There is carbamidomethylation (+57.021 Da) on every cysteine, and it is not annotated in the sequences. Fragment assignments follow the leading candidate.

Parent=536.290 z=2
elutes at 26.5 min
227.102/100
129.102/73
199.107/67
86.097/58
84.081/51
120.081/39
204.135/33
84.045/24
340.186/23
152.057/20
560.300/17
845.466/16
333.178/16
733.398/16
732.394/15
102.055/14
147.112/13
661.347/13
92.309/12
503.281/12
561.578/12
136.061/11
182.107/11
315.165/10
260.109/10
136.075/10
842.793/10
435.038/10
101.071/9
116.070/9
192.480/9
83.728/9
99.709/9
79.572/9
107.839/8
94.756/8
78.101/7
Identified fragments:
| m/z | ion |
|---|---|
| 147.112 | y1 |
| 204.135 | y2 |
| 333.178 | y3 |
| 503.281 | y5 |
| 560.300 | y6 |
| 661.347 | y7 |
| 732.394 | y8 |
| 845.466 | y9 |
| 227.102 | b2 |
| 340.186 | b3 |
| 129.102 | y1-H2O |
| 315.165 | y3-H2O |
| 199.107 | a2 |
| 84.045 | Imm-E-H2O |
| 84.081 | Imm-K-NH3 |
| 86.097 | Imm-L/I |
| 102.055 | Imm-E |
Match: PEIATGGLEGK (confident, 99%)
Modifications: none; Chemical formula: C46H78N12O17; Calculated monoisotopic mass: 1070.5608 Da; Explained intensity: 70%; From protein: AHNAK nucleoprotein (Ahnak, E9Q616); Protein positions: 478-488; Peptide ends: one end was not made by the enzyme

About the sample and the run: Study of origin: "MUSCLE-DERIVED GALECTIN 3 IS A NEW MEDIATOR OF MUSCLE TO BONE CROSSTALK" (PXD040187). The sample was obtained from Mus musculus. The proteins had been digested by trypsin. Measured on Q Exactive.